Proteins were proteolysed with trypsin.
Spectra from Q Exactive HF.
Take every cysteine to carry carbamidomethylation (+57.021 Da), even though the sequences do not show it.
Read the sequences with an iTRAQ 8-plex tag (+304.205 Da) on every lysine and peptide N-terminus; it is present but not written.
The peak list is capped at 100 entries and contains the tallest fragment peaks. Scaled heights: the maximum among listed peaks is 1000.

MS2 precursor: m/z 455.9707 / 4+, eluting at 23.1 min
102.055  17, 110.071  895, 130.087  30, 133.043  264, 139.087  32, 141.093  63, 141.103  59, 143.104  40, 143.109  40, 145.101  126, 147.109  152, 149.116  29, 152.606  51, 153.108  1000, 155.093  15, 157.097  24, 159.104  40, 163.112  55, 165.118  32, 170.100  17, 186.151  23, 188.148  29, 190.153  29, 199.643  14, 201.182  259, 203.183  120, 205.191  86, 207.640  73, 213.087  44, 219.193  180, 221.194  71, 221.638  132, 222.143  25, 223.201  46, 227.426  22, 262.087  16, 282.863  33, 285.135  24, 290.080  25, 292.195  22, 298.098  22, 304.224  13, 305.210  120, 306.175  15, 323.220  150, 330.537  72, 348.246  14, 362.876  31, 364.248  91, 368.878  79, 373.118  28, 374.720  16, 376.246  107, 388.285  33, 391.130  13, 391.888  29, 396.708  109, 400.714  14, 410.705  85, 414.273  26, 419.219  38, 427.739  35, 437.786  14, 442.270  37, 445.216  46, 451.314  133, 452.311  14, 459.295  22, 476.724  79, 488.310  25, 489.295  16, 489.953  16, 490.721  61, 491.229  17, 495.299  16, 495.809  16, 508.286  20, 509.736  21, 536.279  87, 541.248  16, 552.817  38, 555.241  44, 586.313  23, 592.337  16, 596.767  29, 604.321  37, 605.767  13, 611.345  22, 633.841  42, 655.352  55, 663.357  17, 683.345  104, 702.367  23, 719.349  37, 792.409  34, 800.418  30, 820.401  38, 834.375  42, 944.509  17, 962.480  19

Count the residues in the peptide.
9 amino acid residues.

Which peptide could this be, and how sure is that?
ACFHCETCK (very high, 99%)

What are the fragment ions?
451.314	y1
611.345	y2
306.175	y2^2
376.246	b1
536.279	b2
683.345	b3
820.401	b4
410.705	b4^2
490.721	b5^2
555.241	b6^2
605.767	b7^2
596.767	b7-H2O^2
508.286	a2
655.352	a3
792.409	a4
102.055	imm E
110.071	imm H
133.043	imm C(cam)
305.210	intact tag

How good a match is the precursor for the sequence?
The mass error is -5.1 ppm, as the calculated m/z is 455.9730.

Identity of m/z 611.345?
Ion: y2. m/z: 611.345. Corresponds to the last 2 residues (CK), charge 1+.

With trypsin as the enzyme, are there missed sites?
No.